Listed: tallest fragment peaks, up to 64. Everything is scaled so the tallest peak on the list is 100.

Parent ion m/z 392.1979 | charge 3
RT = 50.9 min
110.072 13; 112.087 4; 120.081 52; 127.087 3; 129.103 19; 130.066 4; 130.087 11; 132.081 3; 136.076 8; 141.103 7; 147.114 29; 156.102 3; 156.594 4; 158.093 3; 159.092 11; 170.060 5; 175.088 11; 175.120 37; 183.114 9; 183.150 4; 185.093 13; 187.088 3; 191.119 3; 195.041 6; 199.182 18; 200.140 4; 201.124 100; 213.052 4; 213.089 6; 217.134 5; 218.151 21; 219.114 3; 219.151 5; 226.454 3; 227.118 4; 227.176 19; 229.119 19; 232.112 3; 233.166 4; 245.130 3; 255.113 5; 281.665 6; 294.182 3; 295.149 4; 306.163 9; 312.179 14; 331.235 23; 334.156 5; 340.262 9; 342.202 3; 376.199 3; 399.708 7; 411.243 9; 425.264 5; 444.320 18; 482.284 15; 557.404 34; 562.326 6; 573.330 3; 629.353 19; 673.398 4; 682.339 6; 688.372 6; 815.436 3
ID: DPFWFAVHR (99%)
Formula: C58H75N15O12
Bond coverage: 7 of 8
Neutral mass: 1173.572 Da
Residues whose order the peaks leave open: D1-P2
Ions assigned: 110.072 -> H immonium | 112.087 -> R-NH3 immonium | 120.081 -> F immonium | 156.594 -> y2++ | 158.093 -> y1-NH3+ | 159.092 -> W immonium | 175.120 -> y1+ | 185.093 -> a2+ | 213.089 -> b2+ | 295.149 -> y2-NH3+ | 312.179 -> y2+ | 399.708 -> y6-NH3++ | 411.243 -> y3+ | 482.284 -> y4+ | 629.353 -> y5+ | 815.436 -> y6+

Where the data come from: Proteolysis: trypsin. Ion dissociation was performed by HCD.